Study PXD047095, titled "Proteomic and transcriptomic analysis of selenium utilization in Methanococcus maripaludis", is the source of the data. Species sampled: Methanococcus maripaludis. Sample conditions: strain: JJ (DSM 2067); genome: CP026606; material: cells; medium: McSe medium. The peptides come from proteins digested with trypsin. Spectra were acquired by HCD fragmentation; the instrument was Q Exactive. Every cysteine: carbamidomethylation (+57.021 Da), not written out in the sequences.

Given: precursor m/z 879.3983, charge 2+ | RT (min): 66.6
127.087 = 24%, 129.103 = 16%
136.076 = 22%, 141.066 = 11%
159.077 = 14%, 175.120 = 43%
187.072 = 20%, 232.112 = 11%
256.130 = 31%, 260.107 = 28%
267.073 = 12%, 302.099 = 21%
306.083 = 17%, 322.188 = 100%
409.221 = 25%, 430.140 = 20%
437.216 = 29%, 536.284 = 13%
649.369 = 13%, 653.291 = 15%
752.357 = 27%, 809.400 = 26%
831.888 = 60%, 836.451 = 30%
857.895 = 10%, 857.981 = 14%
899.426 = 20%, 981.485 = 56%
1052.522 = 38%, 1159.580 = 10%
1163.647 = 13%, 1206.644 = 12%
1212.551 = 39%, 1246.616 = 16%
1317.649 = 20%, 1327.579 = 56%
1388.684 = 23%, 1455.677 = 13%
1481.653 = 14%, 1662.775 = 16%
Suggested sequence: VCK[Carbamyl]DCATACLVDFR
Confidence: 90%
Modifications: carbamylation on K3 | Molecular formula: C71H116N22O24S3 | Monoisotopic mass: 1756.7695 Da | Precursor error: +7.1 ppm | Intensity explained: 47% | Bond coverage: 11 of 13 | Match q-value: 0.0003 | Measured neutral mass: 1756.782 Da | Residues the ladder does not order: V1-C2, T7-A8
Explained peaks:
y1: 175.120
a2: 232.112
b2: 260.107
y2: 322.188
y3: 437.216
y4: 536.284
y5: 649.369
y6: 809.400
y8: 981.485
y9: 1052.522
y10: 1212.551
y11: 1327.579
y12-NH3: 1481.653